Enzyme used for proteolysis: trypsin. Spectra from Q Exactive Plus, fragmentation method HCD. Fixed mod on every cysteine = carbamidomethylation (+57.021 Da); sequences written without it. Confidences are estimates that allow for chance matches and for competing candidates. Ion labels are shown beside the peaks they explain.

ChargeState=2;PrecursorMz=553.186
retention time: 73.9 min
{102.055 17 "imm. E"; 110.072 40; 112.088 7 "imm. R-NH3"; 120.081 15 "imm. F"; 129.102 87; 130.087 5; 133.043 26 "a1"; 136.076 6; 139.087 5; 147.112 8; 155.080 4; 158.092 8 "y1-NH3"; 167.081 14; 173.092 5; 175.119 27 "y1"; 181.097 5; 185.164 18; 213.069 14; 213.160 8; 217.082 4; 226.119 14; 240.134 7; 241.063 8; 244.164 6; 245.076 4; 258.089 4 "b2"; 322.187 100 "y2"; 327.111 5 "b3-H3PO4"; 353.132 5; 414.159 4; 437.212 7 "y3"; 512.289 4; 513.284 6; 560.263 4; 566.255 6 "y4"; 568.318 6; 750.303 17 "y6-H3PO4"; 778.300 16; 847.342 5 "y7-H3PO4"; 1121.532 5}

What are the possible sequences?
CPS(ph)DEDFR (prob. 99%)

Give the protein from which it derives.
RNA-binding protein 12B (RBM12B, Q8IXT5), residues 837 to 844.

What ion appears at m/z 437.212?
mz=437.212; ion=y3; description=the last 3 residues (DFR), charge 1+

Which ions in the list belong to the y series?
y1, y2, y3 and y4.

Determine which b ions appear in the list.
b2.